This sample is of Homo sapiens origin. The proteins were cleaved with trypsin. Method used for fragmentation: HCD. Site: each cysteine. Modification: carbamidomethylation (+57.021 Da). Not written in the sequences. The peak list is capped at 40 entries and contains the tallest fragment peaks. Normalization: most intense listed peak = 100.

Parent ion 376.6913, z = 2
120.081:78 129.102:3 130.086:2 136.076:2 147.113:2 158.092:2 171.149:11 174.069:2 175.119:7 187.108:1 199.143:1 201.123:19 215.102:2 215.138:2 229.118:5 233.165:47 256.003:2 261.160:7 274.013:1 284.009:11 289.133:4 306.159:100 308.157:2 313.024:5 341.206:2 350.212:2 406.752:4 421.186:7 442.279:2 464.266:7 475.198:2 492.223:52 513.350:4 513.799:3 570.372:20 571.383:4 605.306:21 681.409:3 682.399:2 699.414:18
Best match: FLADMR
Certainty: 0.99
Could also be: none
Elemental formula: C33H53N9O9S
Calculated mass: 751.3687 Da
Bonds covered: 5 of 5
Order not fixed by the main ion series: none
Fragment ions:
ion	m/z
y1+	175.119
y2+	306.159
y3+	421.186
y4+	492.223
y5+	605.306
b2+	261.160
y1-NH3+	158.092
y2-NH3+	289.133
y4-NH3+	475.198
a2+	233.165
imm. F	120.081